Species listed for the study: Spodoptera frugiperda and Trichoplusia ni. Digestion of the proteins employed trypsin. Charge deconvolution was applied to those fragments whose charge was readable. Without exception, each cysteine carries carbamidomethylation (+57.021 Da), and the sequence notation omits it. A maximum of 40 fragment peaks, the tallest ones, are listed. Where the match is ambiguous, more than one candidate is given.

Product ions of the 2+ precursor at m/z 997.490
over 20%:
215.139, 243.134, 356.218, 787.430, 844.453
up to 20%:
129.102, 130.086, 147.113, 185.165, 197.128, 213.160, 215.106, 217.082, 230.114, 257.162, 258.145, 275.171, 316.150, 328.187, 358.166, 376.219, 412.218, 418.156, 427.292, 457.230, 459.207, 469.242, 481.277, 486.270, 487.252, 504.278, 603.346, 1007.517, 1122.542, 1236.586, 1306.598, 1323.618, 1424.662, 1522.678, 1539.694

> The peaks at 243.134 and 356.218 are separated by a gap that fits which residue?
Subtraction gives 113.084, which matches the residue mass of leucine or isoleucine (L/I) (113.084).

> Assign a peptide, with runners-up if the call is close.
* LEIVDTSNDYGPSVQTQK (confidence 0.99)

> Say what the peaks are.
129.102 y1-H2O
130.086 y1-NH3
147.113 y1
185.165 IV-CO internal
213.160 IV internal
215.139 a2
217.082 DT internal
230.114 QT internal
243.134 b2
257.162 y2-H2O
258.145 y2-NH3
275.171 y2
316.150 VDT internal
328.187 IVD internal
356.218 b3
376.219 y3
412.218 PSVQ internal
418.156 DTSN internal
457.230 EIVD internal
486.270 y4-H2O
487.252 y4-NH3
504.278 y4
603.346 y5
787.430 y7
844.453 y8
1007.517 y9
1122.542 y10
1236.586 y11
1306.598 y12-NH3
1323.618 y12
1424.662 y13
1522.678 y14-NH3
1539.694 y14

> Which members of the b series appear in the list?
b2 and b3.

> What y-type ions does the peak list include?
y1, y2, y3, y4, y5, y7, y8, y9, y10, y11, y12, y13 and y14.